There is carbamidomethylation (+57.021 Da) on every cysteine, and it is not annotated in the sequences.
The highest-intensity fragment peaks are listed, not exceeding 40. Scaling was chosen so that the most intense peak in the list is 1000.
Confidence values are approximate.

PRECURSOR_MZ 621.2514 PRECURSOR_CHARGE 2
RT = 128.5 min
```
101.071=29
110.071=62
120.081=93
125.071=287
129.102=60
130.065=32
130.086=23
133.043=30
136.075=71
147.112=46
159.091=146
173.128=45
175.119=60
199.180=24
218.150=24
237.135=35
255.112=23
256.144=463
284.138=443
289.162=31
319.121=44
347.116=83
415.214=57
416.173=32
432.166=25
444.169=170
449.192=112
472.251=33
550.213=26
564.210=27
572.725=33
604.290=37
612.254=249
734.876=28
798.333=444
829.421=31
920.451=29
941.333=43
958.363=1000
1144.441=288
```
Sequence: PWCWYCNR
Reliability: secure, 99%
Mods: only the fixed ones
Elemental formula: C56H72N16O13S2
Cleavages seen: 7 of 7
Organism: Homo sapiens
Measured neutral mass: 1240.488 Da
What each peak is: 958.363 (y6), 256.144 (a2), 798.333 (y5), 284.138 (b2), 1144.441 (y7), 612.254 (y4), 444.169 (b3), 159.091 (immonium W), 449.192 (y3), 347.116 (int(WC)), 136.075 (immonium Y), 175.119 (y1), 319.121 (int(WC-28)), 941.333 (y6-17), 572.725 (y7(2+)), 416.173 (a3), 289.162 (y2), 133.043 (immonium C(cam)), 564.210 (y7-17(2+)), 432.166 (y3-17)

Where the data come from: This one is from Homo sapiens. Sample conditions: material: cell line; strain: 59M. Cleaved with trypsin. The data were collected using HCD fragmentation.